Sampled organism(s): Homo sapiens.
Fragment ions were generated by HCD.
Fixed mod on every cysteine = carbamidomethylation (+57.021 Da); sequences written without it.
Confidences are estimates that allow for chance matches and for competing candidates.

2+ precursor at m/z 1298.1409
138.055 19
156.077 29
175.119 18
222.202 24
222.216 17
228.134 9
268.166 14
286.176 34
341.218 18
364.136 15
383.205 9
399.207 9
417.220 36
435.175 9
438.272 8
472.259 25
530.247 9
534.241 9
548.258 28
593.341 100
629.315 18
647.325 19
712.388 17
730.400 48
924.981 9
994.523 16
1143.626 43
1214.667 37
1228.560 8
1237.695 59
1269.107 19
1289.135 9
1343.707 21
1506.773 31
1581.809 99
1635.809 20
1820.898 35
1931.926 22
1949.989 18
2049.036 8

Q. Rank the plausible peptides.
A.
  LATMMVQGQEYEAGGSVIHPLNLH (very high)

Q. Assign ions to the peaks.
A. y1 at 156.077, y3 at 383.205, y5 at 593.341, y6 at 730.400, y11 at 1143.626, y12 at 1214.667, y13 at 1343.707, y14 at 1506.773, y15 at 1635.809, y17 at 1820.898, b3 at 286.176, b4 at 417.220, b5 at 548.258, b6 at 647.325, y18-NH3 at 1931.926, b3-H2O at 268.166, b4-H2O at 399.207, b5-H2O at 530.247, b6-H2O at 629.315, p-H2O++ at 1289.135, internal VQ at 228.134, internal LNL at 341.218, internal TMM at 364.136, internal ATMM at 435.175, internal PLNL at 438.272

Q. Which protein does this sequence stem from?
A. Prenylcysteine oxidase 1 (PCYOX1, Q9UHG3), residues 75 to 98.

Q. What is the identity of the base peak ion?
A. The m/z 593.341 peak is y5, meaning the last 5 residues (PLNLH), charge 1+.